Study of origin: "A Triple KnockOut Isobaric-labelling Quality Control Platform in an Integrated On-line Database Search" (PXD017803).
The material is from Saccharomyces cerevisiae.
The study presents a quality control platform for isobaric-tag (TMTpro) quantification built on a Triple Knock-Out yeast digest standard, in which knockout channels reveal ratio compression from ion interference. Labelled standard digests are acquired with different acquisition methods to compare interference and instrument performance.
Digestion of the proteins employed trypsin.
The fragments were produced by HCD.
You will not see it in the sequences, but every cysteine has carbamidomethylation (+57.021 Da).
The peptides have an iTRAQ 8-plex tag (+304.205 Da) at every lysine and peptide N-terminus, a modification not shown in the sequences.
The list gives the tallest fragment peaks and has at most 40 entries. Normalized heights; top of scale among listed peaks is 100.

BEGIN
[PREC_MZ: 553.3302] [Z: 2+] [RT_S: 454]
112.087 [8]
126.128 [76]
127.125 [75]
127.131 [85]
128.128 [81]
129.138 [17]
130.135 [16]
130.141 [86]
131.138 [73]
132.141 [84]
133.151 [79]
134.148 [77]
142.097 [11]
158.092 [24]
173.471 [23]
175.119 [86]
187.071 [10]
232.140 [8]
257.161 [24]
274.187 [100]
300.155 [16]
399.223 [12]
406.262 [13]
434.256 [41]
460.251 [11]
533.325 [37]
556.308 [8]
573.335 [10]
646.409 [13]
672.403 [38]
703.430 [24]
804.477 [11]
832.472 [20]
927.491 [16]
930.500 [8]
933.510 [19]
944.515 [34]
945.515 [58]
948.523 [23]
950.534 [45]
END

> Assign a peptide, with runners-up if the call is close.
EVLGEVR
How sure: confident, 99%

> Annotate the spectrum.
175.12 y1, 274.19 y2, 460.25 y4, 573.34 y5, 672.40 y6, 434.26 b1, 533.33 b2, 646.41 b3, 703.43 b4, 832.47 b5, 158.09 y1-NH3, 257.16 y2-NH3, 556.31 y5-NH3, 406.26 a1, 804.48 a5, 300.16 internal-LGE, 399.22 internal-VLGE, 112.09 R-NH3 immonium

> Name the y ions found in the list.
y1, y2, y4, y5 and y6.

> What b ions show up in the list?
b1, b2, b3, b4 and b5.

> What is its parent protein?
Histidine biosynthesis trifunctional protein (HIS4, P00815), residues 138 to 144.